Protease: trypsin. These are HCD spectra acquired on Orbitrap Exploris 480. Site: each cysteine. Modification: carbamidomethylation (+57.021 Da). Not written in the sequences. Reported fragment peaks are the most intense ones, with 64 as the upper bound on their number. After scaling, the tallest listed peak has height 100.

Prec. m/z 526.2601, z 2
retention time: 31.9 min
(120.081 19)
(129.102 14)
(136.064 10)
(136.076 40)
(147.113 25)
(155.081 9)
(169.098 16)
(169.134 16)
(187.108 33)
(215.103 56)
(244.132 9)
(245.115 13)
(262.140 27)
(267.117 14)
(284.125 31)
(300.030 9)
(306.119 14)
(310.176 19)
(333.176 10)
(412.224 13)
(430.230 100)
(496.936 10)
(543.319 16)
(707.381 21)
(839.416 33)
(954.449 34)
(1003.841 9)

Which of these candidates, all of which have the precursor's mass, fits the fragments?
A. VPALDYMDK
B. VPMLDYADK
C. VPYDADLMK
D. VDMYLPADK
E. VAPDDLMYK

Answer: D
b and y ions with a match: 2 for A, 3 for B, 1 for C, 6 for D and 2 for E.

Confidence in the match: 0.99
Ions assigned:
| m/z | ion |
|---|---|
| 147.11 | y1 |
| 262.14 | y2 |
| 333.18 | y3 |
| 430.23 | y4 |
| 543.32 | y5 |
| 215.10 | b2 |
| 129.10 | y1-H2O |
| 244.13 | y2-H2O |
| 245.12 | y2-NH3 |
| 412.22 | y4-H2O |
| 187.11 | a2 |
| 169.10 | internal PA |
| 284.13 | internal PAD |
| 136.08 | immonium Y |